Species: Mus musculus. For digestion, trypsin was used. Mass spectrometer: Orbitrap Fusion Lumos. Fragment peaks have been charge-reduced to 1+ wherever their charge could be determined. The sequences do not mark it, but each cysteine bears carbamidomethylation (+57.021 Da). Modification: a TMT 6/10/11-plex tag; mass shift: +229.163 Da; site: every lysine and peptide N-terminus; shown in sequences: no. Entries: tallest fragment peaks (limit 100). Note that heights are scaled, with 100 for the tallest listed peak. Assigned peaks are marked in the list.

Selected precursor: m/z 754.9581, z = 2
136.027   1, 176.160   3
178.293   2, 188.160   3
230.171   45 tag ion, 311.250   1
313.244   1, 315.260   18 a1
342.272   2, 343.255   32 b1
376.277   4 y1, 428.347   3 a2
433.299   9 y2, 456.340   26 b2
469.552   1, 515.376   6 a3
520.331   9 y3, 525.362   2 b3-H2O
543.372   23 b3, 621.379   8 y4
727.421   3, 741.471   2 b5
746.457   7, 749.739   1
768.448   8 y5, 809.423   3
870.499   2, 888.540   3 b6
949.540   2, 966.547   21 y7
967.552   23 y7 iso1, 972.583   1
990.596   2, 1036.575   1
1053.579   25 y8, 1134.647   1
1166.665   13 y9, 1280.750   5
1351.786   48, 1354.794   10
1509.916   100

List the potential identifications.
1) LLSPTFTSGK - 99%

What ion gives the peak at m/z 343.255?
The annotation at m/z 343.255 is b1, which stands for the first residue (L), charge 1+.

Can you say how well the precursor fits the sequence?
m/z calculated: 754.9581. Resulting error: 0.0 ppm.

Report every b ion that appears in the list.
b1, b2, b3, b5 and b6.